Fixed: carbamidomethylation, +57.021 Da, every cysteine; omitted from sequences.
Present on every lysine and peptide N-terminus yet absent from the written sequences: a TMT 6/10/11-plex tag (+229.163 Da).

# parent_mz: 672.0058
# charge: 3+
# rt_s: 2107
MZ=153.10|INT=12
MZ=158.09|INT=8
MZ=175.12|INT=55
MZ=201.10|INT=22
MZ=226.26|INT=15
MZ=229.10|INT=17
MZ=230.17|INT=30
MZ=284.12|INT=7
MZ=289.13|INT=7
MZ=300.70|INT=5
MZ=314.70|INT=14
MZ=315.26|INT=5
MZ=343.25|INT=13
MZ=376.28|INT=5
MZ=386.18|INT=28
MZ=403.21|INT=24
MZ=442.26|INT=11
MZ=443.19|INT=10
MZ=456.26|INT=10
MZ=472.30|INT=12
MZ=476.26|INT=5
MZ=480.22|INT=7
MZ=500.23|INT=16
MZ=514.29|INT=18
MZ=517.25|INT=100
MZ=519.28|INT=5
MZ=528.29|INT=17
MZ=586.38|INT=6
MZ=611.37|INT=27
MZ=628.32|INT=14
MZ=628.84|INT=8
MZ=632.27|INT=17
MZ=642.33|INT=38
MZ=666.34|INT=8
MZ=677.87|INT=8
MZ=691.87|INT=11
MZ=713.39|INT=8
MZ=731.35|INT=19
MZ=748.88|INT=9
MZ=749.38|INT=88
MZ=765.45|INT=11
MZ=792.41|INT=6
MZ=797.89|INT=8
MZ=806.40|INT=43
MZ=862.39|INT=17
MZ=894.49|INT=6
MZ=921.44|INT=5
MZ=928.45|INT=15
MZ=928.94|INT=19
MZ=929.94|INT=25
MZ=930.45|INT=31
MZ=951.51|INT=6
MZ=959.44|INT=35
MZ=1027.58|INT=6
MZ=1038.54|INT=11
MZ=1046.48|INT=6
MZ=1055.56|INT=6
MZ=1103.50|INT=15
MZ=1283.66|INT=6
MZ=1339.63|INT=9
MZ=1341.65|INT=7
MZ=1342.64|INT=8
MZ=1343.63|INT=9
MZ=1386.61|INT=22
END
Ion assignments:
158.09  y1-NH3
175.12  y1
201.10  internal PM-CO
229.10  internal PM
230.17  cleaved tag
284.12  internal PGE
289.13  y2-NH3
314.70  b3(2+)
315.26  a1
343.25  b1
386.18  y3-NH3
403.21  y3
443.19  internal PMVD
456.26  b6(2+)
472.30  b2
476.26  b7-NH3(2+)
480.22  y8(2+)
500.23  y4-NH3
517.25  y4
519.28  b8-H2O(2+)
528.29  b8(2+)
611.37  b3-NH3
642.33  b10(2+)
691.87  b11(2+)
731.35  y6
749.38  b12(2+)
765.45  b5-NH3
797.89  b13-NH3(2+)
806.40  b13(2+)
862.39  y7
894.49  b6-NH3
951.51  b7-NH3
959.44  y8
1027.58  a8
1038.54  b8-NH3
1046.48  y9
1055.56  b8
1103.50  y10
1283.66  b10
1386.61  y13
Top candidate: IERPGEGSPMVDNPMR
Confidence in the match: very strong
Modifications: only the fixed ones | Calculated mass: 2012.9975 Da | Error: -0.9 ppm | Intensity explained: 74% | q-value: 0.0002 | Source protein: E3 ubiquitin-protein ligase UHRF1 (UHRF1, Q96T88) | Species: Homo sapiens | Measured neutral mass: 2012.996 Da | Residues the ladder does not order: P4-E6, P14-M15

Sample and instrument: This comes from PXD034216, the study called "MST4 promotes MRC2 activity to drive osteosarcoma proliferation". The analysed material came from Homo sapiens. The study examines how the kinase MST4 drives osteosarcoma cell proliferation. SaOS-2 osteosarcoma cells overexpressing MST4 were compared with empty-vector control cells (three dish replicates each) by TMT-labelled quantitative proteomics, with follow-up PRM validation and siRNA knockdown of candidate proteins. Sample conditions: strain: SaOS-2; material: osteosarcoma cells; tmt mix: MST4 overexpression and empty vector control, three replicates each. Proteolysis was carried out with trypsin. For these measurements the instrument was Orbitrap Fusion and fragmentation was done by HCD.